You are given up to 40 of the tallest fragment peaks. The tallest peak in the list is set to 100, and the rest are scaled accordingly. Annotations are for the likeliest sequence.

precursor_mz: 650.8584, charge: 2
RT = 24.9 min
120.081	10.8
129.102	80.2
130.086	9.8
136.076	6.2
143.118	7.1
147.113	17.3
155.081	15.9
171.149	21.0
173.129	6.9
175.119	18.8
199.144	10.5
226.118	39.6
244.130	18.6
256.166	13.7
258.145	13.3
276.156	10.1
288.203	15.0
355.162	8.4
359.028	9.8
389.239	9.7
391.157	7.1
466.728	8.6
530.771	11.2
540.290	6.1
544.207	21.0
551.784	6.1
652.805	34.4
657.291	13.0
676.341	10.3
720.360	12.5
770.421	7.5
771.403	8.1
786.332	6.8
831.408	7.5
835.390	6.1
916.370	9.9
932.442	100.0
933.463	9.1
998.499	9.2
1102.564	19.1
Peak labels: 171.15: a2 | 1102.56: y9 | 175.12: y1 | 256.17: b3 | 199.14: b2 | 466.73: y7^2+ | 831.41: y6 | 136.08: immonium Y | 540.29: y4 | 551.78: y9^2+
Putative peptide: VVGITYQHIDR
Est. probability: 99%
Calculated monoisotopic mass: 1299.6935 Da; Intensity explained: 18%; Backbone bonds with an ion: 6 of 10; From protein: Eukaryotic translation initiation factor 3 subunit K (EIF3K, Q9UBQ5); Position in protein: 145-155; Taxon: Homo sapiens; Measured neutral mass: 1299.702 Da; Termini: one end was not made by the enzyme; Order not fixed by the main ion series: Y6-Q7, H8-D10

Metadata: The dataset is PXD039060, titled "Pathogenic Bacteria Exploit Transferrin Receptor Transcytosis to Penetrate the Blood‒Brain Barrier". Sample from Homo sapiens. Bacteria cross-linked to magnetic beads infected HBMECs (4 h); cells lysed by needle, bacteria-containing vesicles isolated magnetically, boiled in SDS buffer, SDS-PAGE; LC-MS/MS on Q Exactive HF, Proteome Discoverer. The sample: strain: HBMEC (human brain microvascular endothelial cells). Protease: trypsin. Instrument = Q Exactive HF; fragmentation = HCD.